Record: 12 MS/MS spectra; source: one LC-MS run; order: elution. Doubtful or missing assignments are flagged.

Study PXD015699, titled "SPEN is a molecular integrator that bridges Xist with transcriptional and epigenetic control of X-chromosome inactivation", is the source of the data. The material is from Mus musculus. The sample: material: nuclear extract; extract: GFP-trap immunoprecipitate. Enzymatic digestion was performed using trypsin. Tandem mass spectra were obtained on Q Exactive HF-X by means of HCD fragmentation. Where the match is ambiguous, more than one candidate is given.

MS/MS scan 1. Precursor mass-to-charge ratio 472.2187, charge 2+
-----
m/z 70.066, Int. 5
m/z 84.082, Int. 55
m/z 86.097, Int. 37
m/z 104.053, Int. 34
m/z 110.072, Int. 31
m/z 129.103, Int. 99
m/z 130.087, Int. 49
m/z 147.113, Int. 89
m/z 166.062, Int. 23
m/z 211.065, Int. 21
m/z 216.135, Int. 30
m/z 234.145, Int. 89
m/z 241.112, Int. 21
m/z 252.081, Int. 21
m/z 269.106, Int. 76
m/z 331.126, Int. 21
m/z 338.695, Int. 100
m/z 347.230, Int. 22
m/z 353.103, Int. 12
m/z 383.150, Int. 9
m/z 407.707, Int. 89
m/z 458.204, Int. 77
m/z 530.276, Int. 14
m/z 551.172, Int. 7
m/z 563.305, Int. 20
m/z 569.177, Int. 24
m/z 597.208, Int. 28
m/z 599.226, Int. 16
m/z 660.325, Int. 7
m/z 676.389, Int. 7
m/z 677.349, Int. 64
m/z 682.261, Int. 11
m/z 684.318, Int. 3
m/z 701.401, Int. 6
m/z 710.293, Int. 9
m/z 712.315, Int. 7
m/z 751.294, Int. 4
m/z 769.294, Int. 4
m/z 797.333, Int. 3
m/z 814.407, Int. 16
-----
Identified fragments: no ion series assigned
Best candidate: no peptide assigned

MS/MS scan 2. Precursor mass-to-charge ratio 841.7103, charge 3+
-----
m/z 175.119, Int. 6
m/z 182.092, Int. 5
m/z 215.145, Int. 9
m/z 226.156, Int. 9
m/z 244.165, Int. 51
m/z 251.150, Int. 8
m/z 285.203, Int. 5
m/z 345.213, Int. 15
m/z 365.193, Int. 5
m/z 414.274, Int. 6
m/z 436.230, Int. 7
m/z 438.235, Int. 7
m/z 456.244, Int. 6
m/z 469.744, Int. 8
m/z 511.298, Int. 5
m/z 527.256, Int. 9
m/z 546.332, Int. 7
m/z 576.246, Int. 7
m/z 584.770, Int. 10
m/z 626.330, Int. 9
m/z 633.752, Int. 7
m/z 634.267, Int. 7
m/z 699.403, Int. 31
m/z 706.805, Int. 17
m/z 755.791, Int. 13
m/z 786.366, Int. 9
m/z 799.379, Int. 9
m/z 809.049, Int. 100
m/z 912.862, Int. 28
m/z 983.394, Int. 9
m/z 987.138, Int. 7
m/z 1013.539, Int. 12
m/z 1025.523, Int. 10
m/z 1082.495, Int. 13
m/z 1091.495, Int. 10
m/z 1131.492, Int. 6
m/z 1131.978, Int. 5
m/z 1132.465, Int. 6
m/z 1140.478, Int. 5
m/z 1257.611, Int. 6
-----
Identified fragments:
244.165,y2
345.213,y3
699.403,y7
1013.539,y9
1257.611,y11
285.203,b2
511.298,b4
626.330,b5
576.246,b9++
755.791,b12++
912.862,b14++
1140.478,b19++
226.156,y2-H2O
469.744,b8-H3PO4++
527.256,b9-H3PO4++
584.770,b10-H3PO4++
706.805,b12-H3PO4++
1091.495,b19-H3PO4++
809.049,parent-H3PO4+++
456.244,int PGTVT
Best candidate: RKPEDRS[Phospho]SDDEDWQPGTVTPK (prob. 0.55) or RKPEDRSS[Phospho]DDEDWQPGTVTPK (prob. 0.45)
Too few site-determining ions to place the modification firmly.

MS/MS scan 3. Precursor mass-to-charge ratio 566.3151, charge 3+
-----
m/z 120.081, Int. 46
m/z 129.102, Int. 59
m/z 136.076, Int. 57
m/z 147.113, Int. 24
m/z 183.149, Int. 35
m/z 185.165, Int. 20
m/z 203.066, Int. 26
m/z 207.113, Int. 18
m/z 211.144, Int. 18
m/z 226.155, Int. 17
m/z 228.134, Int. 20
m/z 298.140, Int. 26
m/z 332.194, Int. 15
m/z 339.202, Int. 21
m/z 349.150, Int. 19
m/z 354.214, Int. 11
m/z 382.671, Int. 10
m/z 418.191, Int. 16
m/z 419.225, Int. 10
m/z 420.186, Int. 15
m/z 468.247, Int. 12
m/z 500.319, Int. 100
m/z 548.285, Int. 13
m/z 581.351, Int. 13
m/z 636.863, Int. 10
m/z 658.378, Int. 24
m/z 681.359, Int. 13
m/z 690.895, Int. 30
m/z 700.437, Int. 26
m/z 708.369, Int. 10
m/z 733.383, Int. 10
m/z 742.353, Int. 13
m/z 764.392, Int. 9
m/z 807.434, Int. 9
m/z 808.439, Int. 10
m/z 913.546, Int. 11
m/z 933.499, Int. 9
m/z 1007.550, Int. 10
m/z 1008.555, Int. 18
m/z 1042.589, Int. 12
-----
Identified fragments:
147.113,y1
500.319,y4
700.437,y6
913.546,y8
1042.589,y9
690.895,y12++
203.066,b2
129.102,y1-H2O
298.140,b3-H2O
339.202,int PLQ
354.214,int PKQ
468.247,int PLQE
681.359,int PLQENV
Best candidate: DSLPLQENVTVPKQK picked at isotope +1 (prob. 0.99)

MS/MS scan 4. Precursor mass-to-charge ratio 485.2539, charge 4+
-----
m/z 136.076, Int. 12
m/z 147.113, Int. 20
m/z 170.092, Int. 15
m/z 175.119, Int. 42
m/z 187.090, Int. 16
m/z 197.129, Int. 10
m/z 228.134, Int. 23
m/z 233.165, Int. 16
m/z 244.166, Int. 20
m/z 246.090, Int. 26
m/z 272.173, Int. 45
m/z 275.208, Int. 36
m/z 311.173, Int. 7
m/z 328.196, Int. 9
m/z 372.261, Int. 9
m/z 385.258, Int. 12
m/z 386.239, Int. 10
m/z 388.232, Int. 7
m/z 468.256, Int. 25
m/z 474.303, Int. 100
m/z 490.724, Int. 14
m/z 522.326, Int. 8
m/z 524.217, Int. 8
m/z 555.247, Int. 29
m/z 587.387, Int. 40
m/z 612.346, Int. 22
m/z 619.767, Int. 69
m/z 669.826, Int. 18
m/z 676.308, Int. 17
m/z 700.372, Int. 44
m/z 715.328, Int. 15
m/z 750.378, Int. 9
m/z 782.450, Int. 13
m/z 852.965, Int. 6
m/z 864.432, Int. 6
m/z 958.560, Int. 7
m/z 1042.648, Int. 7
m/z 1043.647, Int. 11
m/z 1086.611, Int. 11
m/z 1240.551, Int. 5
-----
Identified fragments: no ion series assigned
Best candidate: not identified

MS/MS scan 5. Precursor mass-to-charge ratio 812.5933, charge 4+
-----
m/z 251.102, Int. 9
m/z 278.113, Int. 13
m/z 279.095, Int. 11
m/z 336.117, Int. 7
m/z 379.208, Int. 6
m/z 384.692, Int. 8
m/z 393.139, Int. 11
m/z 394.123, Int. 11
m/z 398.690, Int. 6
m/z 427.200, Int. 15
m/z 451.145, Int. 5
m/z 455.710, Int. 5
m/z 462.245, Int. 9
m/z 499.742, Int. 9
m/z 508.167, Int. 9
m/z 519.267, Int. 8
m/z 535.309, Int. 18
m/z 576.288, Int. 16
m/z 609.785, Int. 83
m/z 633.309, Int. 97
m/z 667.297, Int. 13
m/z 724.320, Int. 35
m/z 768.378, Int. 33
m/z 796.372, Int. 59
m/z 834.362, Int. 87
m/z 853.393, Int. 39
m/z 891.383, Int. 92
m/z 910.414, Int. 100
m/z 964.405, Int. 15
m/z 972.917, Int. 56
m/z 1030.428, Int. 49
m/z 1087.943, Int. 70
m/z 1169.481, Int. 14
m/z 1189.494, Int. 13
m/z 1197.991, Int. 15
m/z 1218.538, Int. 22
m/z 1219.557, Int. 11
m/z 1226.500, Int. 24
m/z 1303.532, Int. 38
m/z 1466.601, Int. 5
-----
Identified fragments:
379.208,y3
535.309,y4
499.742,y9++
609.785,y11++
667.297,y12++
724.320,y13++
834.362,y15++
891.383,y16++
972.917,y17++
1030.428,y18++
1087.943,y19++
1169.481,y20++
1197.991,y21++
1226.500,y22++
462.245,b4
519.267,b5
576.288,b6
633.309,b7
796.372,b8
398.690,b8++
853.393,b9
427.200,b9++
910.414,b10
455.710,b10++
1303.532,b13
1466.601,b14
964.405,y17-NH3++
768.378,a8
251.102,int YD-CO
278.113,int YN
279.095,int YD
336.117,int GYD
393.139,int DYN
394.123,int YDD
451.145,int GYDD
508.167,int DDYN
Best candidate: R[Methyl]GAYGGGYGGYDDYNGYNDGYGFGSDRFGR (prob. 0.85) or none of these (prob. 0.15)

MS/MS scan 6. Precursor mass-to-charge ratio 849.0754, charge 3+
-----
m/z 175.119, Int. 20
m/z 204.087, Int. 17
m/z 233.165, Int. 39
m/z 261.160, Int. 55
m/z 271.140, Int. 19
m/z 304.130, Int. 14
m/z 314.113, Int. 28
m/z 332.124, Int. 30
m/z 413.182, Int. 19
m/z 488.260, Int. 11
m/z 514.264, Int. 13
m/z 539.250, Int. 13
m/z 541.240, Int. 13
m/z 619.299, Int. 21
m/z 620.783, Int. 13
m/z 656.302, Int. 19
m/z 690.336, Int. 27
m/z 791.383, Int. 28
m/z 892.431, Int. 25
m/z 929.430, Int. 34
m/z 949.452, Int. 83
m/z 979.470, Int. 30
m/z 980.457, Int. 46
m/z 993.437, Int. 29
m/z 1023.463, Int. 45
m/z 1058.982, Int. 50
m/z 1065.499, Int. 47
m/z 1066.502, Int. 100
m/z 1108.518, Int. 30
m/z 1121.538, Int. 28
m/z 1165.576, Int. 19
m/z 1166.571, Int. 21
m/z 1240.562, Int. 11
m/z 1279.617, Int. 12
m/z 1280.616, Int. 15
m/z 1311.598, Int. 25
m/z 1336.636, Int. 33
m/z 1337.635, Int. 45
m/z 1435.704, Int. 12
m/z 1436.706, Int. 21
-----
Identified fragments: no ion series assigned
Best candidate: unassigned

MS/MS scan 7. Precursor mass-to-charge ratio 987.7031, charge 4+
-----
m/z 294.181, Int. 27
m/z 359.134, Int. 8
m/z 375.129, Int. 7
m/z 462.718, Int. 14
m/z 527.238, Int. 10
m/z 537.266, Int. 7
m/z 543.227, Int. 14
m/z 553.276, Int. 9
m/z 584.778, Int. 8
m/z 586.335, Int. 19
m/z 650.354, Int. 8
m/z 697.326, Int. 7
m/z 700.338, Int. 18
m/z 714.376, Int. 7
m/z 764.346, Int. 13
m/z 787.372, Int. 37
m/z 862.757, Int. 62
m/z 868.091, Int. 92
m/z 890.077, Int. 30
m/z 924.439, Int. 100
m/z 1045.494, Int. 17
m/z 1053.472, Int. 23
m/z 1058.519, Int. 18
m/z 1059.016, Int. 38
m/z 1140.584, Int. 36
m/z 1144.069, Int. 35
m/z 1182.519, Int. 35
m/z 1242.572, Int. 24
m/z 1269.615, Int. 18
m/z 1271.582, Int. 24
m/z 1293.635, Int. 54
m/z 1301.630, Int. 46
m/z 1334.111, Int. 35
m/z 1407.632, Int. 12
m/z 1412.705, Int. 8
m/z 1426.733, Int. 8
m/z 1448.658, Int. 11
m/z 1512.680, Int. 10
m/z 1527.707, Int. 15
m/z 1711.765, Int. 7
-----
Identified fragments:
553.276,y5
700.338,y6
787.372,y7
924.439,y8
462.718,y8++
1053.472,y9
527.238,y9++
1182.519,y10
543.227,b5
584.778,b11++
1527.707,b14
764.346,b14++
1334.111,b25++
1512.680,b28++
1448.658,y13-H2O
Best candidate: HSGNFPGRDSLPFDFQGHSGPPFANVEEHSFSYGGR[Methyl] (prob. 0.35) or none of these (prob. 0.65)

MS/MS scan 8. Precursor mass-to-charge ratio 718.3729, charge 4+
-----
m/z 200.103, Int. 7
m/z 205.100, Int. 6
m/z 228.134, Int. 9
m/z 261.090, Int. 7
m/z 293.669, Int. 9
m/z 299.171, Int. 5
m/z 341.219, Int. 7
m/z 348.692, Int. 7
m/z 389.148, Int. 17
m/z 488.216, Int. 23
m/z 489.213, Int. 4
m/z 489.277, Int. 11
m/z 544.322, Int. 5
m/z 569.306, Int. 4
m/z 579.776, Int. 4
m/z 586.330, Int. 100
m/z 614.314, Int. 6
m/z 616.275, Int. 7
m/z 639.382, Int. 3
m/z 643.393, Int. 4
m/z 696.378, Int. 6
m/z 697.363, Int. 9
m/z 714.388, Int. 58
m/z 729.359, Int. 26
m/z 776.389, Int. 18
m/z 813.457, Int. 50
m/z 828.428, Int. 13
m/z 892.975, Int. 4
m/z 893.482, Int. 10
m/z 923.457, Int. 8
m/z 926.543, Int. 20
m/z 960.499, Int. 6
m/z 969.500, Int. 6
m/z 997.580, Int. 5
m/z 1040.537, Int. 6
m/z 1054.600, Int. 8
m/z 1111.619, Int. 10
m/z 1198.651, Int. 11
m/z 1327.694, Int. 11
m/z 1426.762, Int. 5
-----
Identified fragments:
489.277,y4
776.389,y7
923.457,y8
892.975,b16++
Best candidate: NKPLS[Phospho]PIKLTPTSVLDYFGTESVQR (prob. 0.30) or NKPLSPIKLTPTSVLDY[Phospho]FGTESVQR (prob. 0.15) or none of these (prob. 0.55)
Too few site-determining ions to place the modification firmly.

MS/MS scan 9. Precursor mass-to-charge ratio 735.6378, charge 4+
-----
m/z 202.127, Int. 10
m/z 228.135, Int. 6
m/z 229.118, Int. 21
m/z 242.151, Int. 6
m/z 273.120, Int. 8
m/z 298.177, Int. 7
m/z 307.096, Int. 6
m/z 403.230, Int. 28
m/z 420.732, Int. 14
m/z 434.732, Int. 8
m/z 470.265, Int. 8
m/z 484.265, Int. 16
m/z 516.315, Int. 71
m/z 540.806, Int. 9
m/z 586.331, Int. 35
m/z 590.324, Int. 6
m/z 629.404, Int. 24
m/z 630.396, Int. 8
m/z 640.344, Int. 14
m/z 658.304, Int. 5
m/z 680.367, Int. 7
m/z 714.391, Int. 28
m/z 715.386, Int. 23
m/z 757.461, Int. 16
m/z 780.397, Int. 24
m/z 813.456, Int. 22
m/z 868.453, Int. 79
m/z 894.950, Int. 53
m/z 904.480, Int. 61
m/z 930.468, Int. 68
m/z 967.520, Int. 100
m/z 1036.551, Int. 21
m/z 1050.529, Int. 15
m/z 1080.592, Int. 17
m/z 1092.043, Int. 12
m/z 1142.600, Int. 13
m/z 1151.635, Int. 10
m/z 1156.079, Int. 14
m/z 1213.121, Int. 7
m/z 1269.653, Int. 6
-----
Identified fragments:
403.230,y3
516.315,y4
629.404,y5
757.461,y6
780.397,y13++
894.950,y15++
930.468,y16++
1036.551,y18++
904.480,y24+++
229.118,b2
868.453,b8
434.732,b8++
967.520,b9
484.265,b9++
1080.592,b10
540.806,b10++
1151.635,b11
1092.043,b20++
1156.079,b21++
273.120,y2-NH3
242.151,int QL
Best candidate: DIDGRTPLVLATQM[Oxidation]CRPT[Dehydrated]ICQLLIDR (prob. 0.30) or none of these (prob. 0.70)

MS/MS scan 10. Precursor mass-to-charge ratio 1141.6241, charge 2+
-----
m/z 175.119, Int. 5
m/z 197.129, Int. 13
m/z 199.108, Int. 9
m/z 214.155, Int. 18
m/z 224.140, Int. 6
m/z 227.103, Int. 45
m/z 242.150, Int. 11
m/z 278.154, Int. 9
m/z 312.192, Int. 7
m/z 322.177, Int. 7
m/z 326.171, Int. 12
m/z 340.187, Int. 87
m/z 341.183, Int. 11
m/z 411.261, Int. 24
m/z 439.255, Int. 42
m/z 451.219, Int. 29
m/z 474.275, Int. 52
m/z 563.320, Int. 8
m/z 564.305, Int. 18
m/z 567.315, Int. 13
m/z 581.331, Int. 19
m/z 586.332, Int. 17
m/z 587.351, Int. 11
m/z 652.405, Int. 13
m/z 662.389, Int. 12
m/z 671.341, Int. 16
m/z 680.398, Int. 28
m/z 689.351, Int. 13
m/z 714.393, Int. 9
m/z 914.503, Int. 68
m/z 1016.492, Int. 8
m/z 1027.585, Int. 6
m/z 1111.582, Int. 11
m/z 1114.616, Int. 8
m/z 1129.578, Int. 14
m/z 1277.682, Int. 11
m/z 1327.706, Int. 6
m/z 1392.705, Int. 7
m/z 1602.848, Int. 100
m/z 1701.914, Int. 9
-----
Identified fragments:
278.154,y2
474.275,y4
914.503,y8
1027.585,y9
1114.616,y10
1277.682,y11
1392.705,y12
1602.848,y14
1701.914,y15
242.150,b2
581.331,b5
680.398,b6
224.140,b2-H2O
322.177,b3-NH3
451.219,b4-NH3
563.320,b5-H2O
564.305,b5-NH3
662.389,b6-H2O
214.155,a2
652.405,a6
197.129,int VP
199.108,int PT
227.103,int PE
312.192,int IPT
326.171,int PLD
340.187,int LPE
439.255,int PELV
689.351,int PLDYSI
Best candidate: QLPELVPLDYSIPTEIPVMK (prob. 0.75) or none of these (prob. 0.25)

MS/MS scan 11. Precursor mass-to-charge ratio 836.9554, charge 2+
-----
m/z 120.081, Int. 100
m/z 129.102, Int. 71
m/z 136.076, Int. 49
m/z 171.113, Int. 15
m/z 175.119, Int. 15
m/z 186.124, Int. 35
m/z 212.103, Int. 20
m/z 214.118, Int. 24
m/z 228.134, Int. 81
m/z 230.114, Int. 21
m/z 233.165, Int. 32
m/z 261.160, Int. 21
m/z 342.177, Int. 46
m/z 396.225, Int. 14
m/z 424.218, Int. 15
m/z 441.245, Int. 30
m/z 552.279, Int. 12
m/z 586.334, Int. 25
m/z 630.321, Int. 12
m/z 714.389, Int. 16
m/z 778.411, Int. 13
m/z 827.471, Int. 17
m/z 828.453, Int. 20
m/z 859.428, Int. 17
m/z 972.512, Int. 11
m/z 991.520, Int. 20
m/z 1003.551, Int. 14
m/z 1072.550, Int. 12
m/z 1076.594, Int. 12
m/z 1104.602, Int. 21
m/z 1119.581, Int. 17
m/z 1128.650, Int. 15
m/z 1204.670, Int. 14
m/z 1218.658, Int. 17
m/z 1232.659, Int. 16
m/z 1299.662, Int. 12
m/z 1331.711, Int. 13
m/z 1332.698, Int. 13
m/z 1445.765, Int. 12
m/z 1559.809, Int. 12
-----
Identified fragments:
175.119,y1
630.321,y6
859.428,y8
1072.550,y10
1299.662,y13
1559.809,y15
261.160,b2
233.165,a2
228.134,int IGG
342.177,int NVQ
120.081,Imm-F
Best candidate: LFIGGLNVQTSE[Dehydrated]SGLR (prob. 0.15) or LFIGGLNVQTS[Dehydrated]ESGLR (prob. 0.10) or LFIGGLNVQTSES[Dehydrated]GLR (prob. 0.10) or none of these (prob. 0.65)
Too few site-determining ions to place the modification firmly.

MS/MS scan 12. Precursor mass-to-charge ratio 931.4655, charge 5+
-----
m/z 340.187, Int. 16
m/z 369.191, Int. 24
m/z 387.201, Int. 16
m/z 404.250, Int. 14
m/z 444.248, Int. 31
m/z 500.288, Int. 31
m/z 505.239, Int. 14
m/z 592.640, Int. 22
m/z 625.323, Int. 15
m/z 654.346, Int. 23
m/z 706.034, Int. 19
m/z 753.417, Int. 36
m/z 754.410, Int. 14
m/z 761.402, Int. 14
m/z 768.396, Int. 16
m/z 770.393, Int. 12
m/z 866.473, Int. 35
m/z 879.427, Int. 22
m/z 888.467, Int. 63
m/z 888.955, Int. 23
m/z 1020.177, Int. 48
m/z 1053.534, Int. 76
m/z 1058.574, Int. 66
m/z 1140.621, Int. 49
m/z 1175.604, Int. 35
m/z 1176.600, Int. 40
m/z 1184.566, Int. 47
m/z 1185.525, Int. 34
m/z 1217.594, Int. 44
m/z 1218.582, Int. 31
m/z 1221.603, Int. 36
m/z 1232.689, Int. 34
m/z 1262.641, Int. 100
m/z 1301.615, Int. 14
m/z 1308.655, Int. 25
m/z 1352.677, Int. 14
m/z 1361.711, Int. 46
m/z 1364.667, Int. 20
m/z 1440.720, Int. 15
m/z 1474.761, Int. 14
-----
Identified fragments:
444.248,y4
1020.177,y26+++
654.346,b6
753.417,b7
1217.594,b11
1364.667,b12
1221.603,y20-H2O++
1218.582,b22-NH3++
340.187,int PLE
Best candidate: DAKPLEVYSVDFMVDNAQLGFLVSDRDRNLMVYMYLPEAK picked at isotope +1 (prob. 0.55) or none of these (prob. 0.45)